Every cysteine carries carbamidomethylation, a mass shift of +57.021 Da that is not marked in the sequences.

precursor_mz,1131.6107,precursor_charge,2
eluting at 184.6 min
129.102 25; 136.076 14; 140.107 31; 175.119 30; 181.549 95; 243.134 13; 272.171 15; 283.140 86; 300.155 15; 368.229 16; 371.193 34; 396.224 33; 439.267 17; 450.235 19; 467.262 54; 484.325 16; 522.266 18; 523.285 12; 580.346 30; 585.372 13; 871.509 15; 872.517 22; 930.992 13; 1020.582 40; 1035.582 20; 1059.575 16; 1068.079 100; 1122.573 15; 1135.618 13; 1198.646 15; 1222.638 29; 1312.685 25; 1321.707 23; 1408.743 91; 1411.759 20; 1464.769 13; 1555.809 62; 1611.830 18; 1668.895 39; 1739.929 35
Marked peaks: none
Putative peptide: none found

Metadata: The study covers Escherichia coli and Homo sapiens. The sample: strain: A549; material: cells; treatment: no fixation; dose: 1 mM labeling reagent; time: 30 min labeling; medium: Ham's F-12K with 10% FBS. Protease used: trypsin. Peptides were fragmented with HCD and the spectra were recorded on Orbitrap Eclipse.